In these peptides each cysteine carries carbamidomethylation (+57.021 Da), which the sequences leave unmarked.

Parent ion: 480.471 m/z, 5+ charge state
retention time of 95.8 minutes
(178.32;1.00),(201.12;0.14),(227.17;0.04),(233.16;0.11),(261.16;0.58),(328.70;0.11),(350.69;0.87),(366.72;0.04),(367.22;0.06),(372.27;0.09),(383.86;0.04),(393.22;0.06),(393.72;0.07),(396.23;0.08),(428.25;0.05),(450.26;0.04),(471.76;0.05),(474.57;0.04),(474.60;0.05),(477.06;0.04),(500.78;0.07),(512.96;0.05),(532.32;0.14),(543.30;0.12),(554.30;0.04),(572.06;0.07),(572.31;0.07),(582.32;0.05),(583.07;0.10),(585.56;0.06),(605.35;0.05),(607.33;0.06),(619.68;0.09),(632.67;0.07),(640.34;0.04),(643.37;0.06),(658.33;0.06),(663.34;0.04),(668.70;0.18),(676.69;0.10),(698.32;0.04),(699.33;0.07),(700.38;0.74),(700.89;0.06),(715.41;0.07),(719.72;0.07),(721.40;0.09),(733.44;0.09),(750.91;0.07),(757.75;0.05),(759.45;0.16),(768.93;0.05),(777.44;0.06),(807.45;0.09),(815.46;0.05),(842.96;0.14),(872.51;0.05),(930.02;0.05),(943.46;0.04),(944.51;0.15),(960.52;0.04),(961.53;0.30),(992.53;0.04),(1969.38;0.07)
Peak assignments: 815.46 [y14++]; 719.72 [y18+++]; 372.27 [z3+]; 715.41 [z6+]; 643.37 [z11++]; 750.91 [z13++]; 807.45 [z14++]; 619.68 [z16+++]; 668.70 [z17+++]; 768.93 [b14++]; 512.96 [b14+++]; 632.67 [b17+++]; 396.23 [c4+]; 543.30 [c5+]; 658.33 [c6+]; 393.72 [c7++]; 450.26 [c8++]; 500.78 [c9++]; 607.33 [c11++]; 777.44 [c14++]; 842.96 [c15++]; 676.69 [c18+++]; 477.06 [prec-NH3^5]; 428.25 [internal ITNV]
Sequences that fit:
1. LAGHFDKITNVQVIMEVDKLK	strong
Modified residues: none
Theoretical neutral mass: 2397.3090 Da
Share of listed intensity explained: 23%
Backbone bonds with an ion: 13 of 20
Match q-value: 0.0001
Measured neutral mass: 2397.319 Da

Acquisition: Recorded for this sample: organism: Homo sapiens; method: Orbitrap Fusion Lumos, trypsin digest, EThcD. For digestion, trypsin was used. Fragmented by EThcD.